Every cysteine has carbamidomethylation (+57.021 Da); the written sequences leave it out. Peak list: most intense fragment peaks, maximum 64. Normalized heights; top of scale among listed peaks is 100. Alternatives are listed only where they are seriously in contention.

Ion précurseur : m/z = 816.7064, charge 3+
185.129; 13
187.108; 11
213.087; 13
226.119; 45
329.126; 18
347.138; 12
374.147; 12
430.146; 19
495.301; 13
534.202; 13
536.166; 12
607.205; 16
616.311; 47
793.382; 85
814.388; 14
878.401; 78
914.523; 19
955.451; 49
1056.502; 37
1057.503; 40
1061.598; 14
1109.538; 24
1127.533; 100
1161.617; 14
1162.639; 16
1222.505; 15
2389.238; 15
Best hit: VSCLGVTDDGM[+15.9949]AVATGSW[+15.9949]DSFLK
Match probability: 35%
Alternatives: another sequence or form (65%)
Peak annotations:
* 1127.533 = y10+
* 793.382 = y6-H2O+
* 955.451 = y8+
* 616.311 = b6+
* 1057.503 = y9+ M+1
* 1056.502 = y9+
* 329.126 = b3-H2O+
* 1222.505 = b12+
* 347.138 = b3+
* 187.108 = b2+

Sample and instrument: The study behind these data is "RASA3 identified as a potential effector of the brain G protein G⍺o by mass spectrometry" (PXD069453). Species sampled: Mus musculus. Sample conditions: material: whole brain lysate immunoprecipitate; treatment: anti-Gαo IP, GDP; dose: 100 µM nucleotide; extract: gel plug in-gel tryptic digest. Digest: trypsin. Source instrument: Q Exactive Plus.